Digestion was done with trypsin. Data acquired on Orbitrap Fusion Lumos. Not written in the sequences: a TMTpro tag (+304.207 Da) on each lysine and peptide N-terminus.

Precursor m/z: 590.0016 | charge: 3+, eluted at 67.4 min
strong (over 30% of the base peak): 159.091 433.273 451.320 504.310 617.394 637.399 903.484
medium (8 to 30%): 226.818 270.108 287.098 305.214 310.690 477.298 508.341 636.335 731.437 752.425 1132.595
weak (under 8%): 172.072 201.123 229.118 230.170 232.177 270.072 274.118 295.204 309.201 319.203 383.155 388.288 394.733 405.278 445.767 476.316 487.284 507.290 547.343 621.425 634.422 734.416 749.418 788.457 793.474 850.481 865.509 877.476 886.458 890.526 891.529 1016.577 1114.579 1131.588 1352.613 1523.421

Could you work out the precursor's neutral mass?
In daltons, 1766.983, from (m/z − 1.00728) × 3.

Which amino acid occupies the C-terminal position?
Residue: lysine (K).

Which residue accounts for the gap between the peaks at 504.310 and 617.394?
Gap 113.084: leucine or isoleucine (L/I), residue mass 113.084.

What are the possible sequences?
QAINGDLDWK (prob. 99%)

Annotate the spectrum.
imm. W 159.091, internal NG 172.072, internal DL-CO 201.123, internal DL 229.118, internal NGD 287.098, cleaved tag 305.214, y2-NH3²⁺ 310.690, y2²⁺ 319.203, a1 405.278, b1 433.273, y1 451.320, a2 476.316, b2-NH3 487.284, b2 504.310, b3 617.394, y2 637.399, b4 731.437, y3-H2O 734.416, y3 752.425, b5 788.457, y4 865.509, b6-NH3 886.458, b6 903.484, b7 1016.577, b8-NH3 1114.579, b8 1131.588, b8 M+1 1132.595

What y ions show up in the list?
y1, y2, y3 and y4.

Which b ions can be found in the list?
b1, b2, b3, b4, b5, b6, b7 and b8.

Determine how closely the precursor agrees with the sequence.
That is an error of +1.0 ppm, since the calculated m/z is 590.0010.